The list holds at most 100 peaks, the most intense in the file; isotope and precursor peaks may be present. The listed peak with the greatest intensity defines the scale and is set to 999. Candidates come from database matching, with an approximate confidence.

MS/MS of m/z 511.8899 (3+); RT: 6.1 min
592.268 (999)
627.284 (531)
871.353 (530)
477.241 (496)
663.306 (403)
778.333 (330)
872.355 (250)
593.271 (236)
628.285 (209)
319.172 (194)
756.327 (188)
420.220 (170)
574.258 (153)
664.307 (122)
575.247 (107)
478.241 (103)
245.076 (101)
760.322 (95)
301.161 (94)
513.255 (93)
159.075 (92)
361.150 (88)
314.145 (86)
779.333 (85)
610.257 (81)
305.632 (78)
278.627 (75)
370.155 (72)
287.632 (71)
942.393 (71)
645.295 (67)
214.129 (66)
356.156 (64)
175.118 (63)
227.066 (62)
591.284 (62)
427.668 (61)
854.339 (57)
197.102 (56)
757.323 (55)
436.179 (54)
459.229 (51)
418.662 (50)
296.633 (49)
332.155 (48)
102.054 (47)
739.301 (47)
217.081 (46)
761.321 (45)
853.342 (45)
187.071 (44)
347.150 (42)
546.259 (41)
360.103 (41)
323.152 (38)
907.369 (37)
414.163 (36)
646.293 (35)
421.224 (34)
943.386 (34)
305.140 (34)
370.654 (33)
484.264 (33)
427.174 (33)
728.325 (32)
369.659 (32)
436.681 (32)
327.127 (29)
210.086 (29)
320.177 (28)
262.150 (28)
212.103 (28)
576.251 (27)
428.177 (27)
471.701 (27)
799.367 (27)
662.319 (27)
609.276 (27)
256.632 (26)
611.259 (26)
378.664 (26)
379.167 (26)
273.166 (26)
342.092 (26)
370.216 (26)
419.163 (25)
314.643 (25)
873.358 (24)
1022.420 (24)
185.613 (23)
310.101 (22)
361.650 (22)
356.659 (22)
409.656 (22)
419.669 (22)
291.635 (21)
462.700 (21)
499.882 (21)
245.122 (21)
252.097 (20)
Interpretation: GRSPNDEDAN(deam)GTGSR - near certain, 99%
Mods: deamidation on N10; Theoretical neutral mass: 1532.6451 Da; Matched intensity: 87%; From protein: Uncharacterized protein (KIW84_064789, A0A9D4WFA7); Measured neutral mass: 1532.648 Da
Annotated peaks: {"102.054": "E immonium", "159.075": "internal GT", "175.118": "y1", "187.071": "internal DA", "197.102": "b2-NH3", "212.103": "internal PN", "214.129": "b2", "217.081": "internal DE-CO", "227.066": "internal DE-H2O", "245.076": "internal DE", "245.122": "y2-NH3", "256.632": "b5²⁺", "262.150": "y2", "273.166": "a3", "287.632": "y6-H2O²⁺", "296.633": "y6²⁺", "301.161": "b3", "305.140": "b6-H2O²⁺", "305.632": "b6-NH3²⁺", "314.145": "b6²⁺", "319.172": "y3", "320.177": "y3 isotope", "323.152": "y7-H2O²⁺", "327.127": "internal PND", "332.155": "y7²⁺", "342.092": "internal DED-H2O", "360.103": "internal DED", "369.659": "b7-H2O²⁺", "370.155": "b7-NH3²⁺", "370.654": "b7-NH3²⁺ isotope", "378.664": "b7²⁺", "414.163": "internal SPND", "420.220": "y4", "421.224": "y4 isotope", "427.174": "b8-H2O²⁺", "427.668": "b8-NH3²⁺", "436.179": "b8²⁺", "436.681": "b8²⁺ isotope", "459.229": "y5-H2O", "462.700": "b9-H2O²⁺", "471.701": "b9²⁺", "477.241": "y5", "478.241": "y5 isotope", "574.258": "y6-H2O", "575.247": "y6-NH3", "576.251": "y6-NH3 isotope", "592.268": "y6", "593.271": "y6 isotope", "609.276": "b6-H2O", "610.257": "b6-NH3", "611.259": "b6-NH3 isotope", "627.284": "b6", "628.285": "b6 isotope", "645.295": "y7-H2O", "646.293": "y7-H2O isotope", "663.306": "y7", "664.307": "y7 isotope", "739.301": "b7-NH3", "756.327": "b7", "760.322": "y8-H2O", "761.321": "y8-H2O isotope", "778.333": "y8", "779.333": "y8 isotope", "853.342": "b8-H2O", "871.353": "b8", "872.355": "b8 isotope", "873.358": "b8 2nd isotope", "907.369": "y9", "942.393": "b9"}

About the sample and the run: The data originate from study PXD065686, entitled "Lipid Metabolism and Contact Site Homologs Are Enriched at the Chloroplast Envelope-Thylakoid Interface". Organism(s): Lathyrus oleraceus. The sample: material: chloroplast membrane fraction; extract: sucrose gradient membrane fraction, in-gel tryptic digest. Digestion was done with trypsin. Mass spectrometer: Orbitrap Eclipse.